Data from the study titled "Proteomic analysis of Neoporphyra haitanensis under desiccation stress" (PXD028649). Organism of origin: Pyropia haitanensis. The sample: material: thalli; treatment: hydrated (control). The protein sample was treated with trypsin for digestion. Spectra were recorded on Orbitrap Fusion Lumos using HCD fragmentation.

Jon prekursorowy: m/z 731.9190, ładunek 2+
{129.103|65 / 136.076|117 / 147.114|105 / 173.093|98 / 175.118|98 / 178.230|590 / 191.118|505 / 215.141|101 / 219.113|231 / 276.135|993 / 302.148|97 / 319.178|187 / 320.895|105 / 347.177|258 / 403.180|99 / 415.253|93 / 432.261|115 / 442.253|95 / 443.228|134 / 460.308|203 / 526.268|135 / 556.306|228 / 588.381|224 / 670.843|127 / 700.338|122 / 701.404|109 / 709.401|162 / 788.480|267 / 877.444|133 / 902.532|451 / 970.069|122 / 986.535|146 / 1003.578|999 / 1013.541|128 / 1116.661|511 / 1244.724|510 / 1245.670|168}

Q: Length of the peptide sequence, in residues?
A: 14 residues long.

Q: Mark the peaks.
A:
y_1 +K	147.114
y_4 +TVL	460.308
y_5 +Q	588.381
y_7 +SI	788.480
y_8 +N	902.532
y_9 +T	1003.578
y_10 +L	1116.661
y_12 +GA	1244.724
b_2 +AF	219.113
b_3 +G	276.135
b_4 +A	347.177
y_1-H2O	129.103
b_5-H2O	442.253
a_2	191.118
a_4	319.178
internal LT	215.141
internal NSIQ	443.228

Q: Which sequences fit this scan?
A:
  AFGALTNSIQTVLK [0.99]